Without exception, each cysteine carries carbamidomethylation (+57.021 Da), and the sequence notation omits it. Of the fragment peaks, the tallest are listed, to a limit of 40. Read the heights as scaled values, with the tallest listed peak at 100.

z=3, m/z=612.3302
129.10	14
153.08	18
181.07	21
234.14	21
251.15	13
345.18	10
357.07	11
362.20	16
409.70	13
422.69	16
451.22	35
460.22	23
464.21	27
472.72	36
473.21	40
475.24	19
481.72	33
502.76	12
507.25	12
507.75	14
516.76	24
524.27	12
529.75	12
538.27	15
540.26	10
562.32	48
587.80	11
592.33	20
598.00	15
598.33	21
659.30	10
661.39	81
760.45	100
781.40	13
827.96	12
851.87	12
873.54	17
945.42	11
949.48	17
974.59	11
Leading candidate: (+43.01)-HLQTHSNTIVVSLQSK [near certain]
Theoretical neutral mass: 1833.9697 Da; Mass error: -0.5 ppm; Cleavages seen: 8 of 15; Protein: Syntaxin-5 (STX5, Q13190); Location: 167-182; Stretches of unproven order: L2-N7, S12-L13, S15-K16
Peaks accounted for: y2 = 234.14, y3 = 362.20, y5 = 562.32, y6 = 661.39, y7 = 760.45, y8 = 873.54, y9 = 974.59, y15 2+ = 827.96, b1 = 181.07, b8 2+ = 481.72, b9 2+ = 538.27, b10 2+ = 587.80, y1-H2O = 129.10, y3-NH3 = 345.18, b7-NH3 2+ = 422.69, b8-NH3 = 945.42, b8-H2O 2+ = 472.72, b8-NH3 2+ = 473.21, b9-NH3 2+ = 529.75, a1 = 153.08

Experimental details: The analysed material came from Homo sapiens. Peptides were produced with trypsin as the protease. Fragmentation by HCD.